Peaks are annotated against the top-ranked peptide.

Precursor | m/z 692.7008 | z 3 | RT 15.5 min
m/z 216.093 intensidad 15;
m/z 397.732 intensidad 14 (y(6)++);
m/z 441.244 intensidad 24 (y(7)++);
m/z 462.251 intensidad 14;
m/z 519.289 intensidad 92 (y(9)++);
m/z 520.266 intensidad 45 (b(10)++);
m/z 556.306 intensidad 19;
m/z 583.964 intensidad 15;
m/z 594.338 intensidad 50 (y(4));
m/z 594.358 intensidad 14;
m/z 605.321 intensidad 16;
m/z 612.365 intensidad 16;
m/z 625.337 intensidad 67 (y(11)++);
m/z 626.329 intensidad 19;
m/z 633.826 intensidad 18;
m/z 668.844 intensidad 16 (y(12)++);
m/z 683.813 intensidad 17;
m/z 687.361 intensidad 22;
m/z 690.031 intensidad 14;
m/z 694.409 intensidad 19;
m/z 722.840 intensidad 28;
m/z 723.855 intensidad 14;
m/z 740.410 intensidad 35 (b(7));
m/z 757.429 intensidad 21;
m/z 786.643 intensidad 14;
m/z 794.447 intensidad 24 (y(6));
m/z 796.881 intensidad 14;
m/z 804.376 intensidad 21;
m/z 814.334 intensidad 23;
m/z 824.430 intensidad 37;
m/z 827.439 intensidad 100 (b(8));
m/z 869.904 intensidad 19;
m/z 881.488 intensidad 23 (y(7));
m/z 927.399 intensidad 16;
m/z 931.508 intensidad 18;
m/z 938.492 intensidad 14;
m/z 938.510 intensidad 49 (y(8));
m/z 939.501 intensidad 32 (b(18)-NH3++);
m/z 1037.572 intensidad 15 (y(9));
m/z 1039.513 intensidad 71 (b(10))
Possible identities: {"SQPRASLSPDVGSTVQRKY": "strong"}
Intensity explained: 59%
Bond coverage: 7 of 18
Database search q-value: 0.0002
Species: Mus musculus
Order taken from the database: S1-L7, P9-D10, T14-V15, Q16-Y19

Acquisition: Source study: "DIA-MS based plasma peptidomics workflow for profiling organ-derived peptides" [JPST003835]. The sample originates from Mus musculus. Sample conditions: material: cerebellum; extract: endogenous peptide extract. The peptides were measured without protease digestion. Acquisition instrument: timsTOF HT.